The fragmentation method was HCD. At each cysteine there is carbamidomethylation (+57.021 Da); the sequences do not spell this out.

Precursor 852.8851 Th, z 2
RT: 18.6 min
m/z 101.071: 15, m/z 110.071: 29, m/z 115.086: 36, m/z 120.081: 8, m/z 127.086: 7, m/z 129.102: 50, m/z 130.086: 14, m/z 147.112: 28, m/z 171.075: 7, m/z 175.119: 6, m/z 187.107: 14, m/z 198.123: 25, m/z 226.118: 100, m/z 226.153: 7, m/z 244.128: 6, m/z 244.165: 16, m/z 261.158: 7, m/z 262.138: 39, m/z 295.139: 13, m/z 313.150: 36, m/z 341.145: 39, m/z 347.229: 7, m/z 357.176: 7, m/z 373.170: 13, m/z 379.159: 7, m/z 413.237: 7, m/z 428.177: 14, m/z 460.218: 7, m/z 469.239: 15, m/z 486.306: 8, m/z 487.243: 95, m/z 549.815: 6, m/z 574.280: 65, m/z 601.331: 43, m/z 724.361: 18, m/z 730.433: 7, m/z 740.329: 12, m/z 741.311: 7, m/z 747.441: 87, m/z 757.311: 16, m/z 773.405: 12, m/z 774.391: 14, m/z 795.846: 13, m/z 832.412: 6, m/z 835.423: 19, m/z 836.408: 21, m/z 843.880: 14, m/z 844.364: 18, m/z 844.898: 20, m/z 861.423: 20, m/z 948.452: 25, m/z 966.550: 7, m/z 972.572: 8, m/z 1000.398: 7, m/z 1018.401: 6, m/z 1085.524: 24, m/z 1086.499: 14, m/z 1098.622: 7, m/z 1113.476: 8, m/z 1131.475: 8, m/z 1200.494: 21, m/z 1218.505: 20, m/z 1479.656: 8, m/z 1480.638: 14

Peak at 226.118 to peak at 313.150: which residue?
A residue mass of 87.032, that of serine (S), matches the observed gap of 87.032.

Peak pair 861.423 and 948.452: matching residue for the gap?
Observed difference: 87.029. Matching residue: serine (S). Residue mass: 87.032.

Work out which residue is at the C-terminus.
Residue: lysine (K).

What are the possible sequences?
{"PQSFCHSSSISPQDK": "secure, 99%"}

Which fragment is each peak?
101.071: Imm-Q, 110.071: Imm-H, 120.081: Imm-F, 129.102: y1-H2O+, 130.086: y1-NH3+, 147.112: y1+, 198.123: a2+, 226.118: b2+, 244.128: y2-H2O+, 262.138: y2+, 295.139: b3-H2O+, 313.150: b3+, 341.145: int(PQD), 373.170: y3-NH3+, 428.177: int(SPQD), 460.218: b4+, 469.239: y4-H2O+, 487.243: y4+, 574.280: y5+, 740.329: y13++, 757.311: b6+, 774.391: y7+, 795.846: y14-NH3++, 843.880: parent-H2O++, 844.364: parent-NH3++, 861.423: y8+, 948.452: y9+, 1000.398: b9-H2O+, 1018.401: b9+, 1085.524: y10+, 1113.476: b10-H2O+, 1131.475: b10+, 1200.494: b11-H2O+, 1218.505: b11+, 1479.656: y13+

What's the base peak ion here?
The signal at m/z 226.118 corresponds to b2+, namely the first 2 residues (PQ), charge 1+.